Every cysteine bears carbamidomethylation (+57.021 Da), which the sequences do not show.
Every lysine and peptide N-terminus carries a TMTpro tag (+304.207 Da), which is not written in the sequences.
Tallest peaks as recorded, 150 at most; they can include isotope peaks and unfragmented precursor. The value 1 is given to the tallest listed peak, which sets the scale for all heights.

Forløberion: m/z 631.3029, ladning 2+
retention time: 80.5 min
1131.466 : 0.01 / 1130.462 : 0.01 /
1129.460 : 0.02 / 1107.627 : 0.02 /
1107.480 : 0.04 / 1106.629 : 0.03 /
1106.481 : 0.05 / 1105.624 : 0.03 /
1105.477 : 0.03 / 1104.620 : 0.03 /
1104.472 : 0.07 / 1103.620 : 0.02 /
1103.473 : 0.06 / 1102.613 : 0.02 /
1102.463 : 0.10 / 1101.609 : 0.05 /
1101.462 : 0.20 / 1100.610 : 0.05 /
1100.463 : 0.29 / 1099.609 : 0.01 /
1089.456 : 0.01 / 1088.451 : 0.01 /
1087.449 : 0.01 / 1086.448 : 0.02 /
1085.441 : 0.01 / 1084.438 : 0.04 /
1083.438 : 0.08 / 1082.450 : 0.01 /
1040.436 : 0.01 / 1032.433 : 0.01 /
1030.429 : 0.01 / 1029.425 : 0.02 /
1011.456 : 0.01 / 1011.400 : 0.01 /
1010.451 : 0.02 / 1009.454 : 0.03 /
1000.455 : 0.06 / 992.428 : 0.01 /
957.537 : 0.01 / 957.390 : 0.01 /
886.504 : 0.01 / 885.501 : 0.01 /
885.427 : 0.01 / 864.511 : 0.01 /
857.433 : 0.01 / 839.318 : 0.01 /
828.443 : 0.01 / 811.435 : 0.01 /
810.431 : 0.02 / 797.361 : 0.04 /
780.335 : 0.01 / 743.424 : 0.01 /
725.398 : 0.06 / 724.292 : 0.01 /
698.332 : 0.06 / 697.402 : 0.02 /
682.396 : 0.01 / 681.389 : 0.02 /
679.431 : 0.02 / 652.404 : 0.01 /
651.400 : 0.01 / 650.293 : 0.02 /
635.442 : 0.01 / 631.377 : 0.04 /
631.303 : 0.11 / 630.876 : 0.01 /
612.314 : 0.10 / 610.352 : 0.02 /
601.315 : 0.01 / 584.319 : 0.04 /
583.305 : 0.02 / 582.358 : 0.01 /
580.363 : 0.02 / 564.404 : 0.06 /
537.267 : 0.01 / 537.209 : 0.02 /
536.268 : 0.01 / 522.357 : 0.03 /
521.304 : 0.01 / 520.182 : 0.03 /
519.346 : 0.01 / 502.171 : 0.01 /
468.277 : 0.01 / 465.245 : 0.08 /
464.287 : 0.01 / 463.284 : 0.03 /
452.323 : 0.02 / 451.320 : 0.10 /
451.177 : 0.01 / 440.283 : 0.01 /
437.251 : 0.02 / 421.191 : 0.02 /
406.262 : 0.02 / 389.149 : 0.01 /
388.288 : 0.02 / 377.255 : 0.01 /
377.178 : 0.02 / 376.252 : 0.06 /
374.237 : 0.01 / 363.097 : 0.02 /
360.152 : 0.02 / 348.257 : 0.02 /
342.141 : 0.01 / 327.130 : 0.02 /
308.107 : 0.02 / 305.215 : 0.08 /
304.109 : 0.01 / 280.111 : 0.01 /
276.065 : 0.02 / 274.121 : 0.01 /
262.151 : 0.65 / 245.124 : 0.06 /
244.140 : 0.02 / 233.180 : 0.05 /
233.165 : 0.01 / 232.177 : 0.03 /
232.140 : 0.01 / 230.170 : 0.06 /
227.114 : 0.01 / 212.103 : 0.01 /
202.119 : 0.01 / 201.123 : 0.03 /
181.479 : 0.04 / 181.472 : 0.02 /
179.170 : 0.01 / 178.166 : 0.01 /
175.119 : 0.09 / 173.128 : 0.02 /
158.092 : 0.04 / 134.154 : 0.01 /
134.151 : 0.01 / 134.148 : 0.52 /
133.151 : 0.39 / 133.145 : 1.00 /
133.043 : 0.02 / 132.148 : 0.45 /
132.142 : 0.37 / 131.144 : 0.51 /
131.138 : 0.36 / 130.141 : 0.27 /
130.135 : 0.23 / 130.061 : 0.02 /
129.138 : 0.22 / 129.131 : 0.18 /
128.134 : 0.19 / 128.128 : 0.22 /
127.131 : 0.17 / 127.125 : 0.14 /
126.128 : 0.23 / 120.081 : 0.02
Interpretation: CFLCDSR
Assignment confidence: 0.65
Not ruled out: CFICDSR, probability 0.35
Mass alone cannot separate the I and L versions.
Measured neutral mass: 1260.591 Da
Ion assignments (best match): 120.081 = Imm-F | 126.128 = tag reporter | 127.125 = tag reporter | 127.131 = tag reporter | 128.128 = tag reporter | 128.134 = tag reporter | 129.131 = tag reporter | 129.138 = tag reporter | 130.135 = tag reporter | 130.141 = tag reporter | 131.138 = tag reporter | 131.144 = tag reporter | 132.142 = tag reporter | 132.148 = tag reporter | 133.043 = Imm-C(cam) | 133.145 = tag reporter | 133.151 = tag reporter | 134.148 = tag reporter | 134.151 = tag reporter | 134.154 = tag reporter | 158.092 = y1-NH3 | 175.119 = y1 | 244.140 = y2-H2O | 245.124 = y2-NH3 | 262.151 = y2 | 274.121 = int LC | 276.065 = int CD | 305.215 = intact tag | 360.152 = y3-NH3 | 363.097 = int CDS | 377.178 = y3 | 389.149 = int LCD | 421.191 = int FLC | 437.251 = a1 | 465.245 = b1 | 520.182 = y4-NH3 | 537.209 = y4 | 584.319 = a2 | 612.314 = b2 | 631.303 = precursor^2 | 650.293 = y5 | 697.402 = a3 | 725.398 = b3 | 780.335 = y6-NH3 | 797.361 = y6 | 857.433 = a4 | 885.427 = b4 | 1000.455 = b5

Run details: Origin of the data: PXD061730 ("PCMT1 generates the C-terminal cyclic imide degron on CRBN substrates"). Species in the dataset: Homo sapiens and Mus musculus. The study tests whether the enzyme PCMT1 forms the C-terminal cyclic imide degron recognised by cereblon (CRBN), and how PCMT1 and CRBN regulate substrates such as GLUL and PPA1. The deposited runs are high-pH fractions of one TMT-multiplexed proteome of hippocampus from wild-type and Crbn knockout mice, with 4 mice per genotype. Experimental condition: run type: fraction series; material: hippocampus; tmt channels: wild type and Crbn knockout mice (4 each); fraction: 10. Cleaved with trypsin. Measured on Orbitrap Eclipse (HCD).